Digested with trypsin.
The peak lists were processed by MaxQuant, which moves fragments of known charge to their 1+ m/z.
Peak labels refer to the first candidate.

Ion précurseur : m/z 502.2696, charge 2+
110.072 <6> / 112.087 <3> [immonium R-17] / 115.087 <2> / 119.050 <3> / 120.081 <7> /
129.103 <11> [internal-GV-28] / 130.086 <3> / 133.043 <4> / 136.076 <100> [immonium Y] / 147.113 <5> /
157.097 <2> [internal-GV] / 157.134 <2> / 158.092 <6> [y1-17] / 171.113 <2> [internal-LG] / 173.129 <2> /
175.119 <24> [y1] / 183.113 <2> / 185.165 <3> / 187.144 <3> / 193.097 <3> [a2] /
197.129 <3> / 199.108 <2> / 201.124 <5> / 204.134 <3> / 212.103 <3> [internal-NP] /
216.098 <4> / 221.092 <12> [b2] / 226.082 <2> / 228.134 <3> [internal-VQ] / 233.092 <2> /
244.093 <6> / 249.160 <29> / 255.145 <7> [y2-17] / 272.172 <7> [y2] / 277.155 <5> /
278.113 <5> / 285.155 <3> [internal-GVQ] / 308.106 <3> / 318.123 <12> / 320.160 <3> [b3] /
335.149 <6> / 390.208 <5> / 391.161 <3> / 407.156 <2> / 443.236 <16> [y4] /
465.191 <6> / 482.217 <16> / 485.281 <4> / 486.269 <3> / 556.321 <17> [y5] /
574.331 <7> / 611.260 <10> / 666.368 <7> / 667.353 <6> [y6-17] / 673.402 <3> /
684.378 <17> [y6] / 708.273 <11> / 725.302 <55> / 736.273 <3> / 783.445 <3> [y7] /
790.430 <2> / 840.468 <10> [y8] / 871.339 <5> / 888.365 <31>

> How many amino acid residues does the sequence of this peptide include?
Peptide length = 9 residues.

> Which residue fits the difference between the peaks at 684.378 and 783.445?
That is a gap of 99.067, so it matches valine (V) (residue mass 99.068).

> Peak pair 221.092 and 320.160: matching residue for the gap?
A residue mass of 99.068, that of valine (V), matches the observed gap of 99.068.

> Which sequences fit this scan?
1) YGVQLGNPR	99%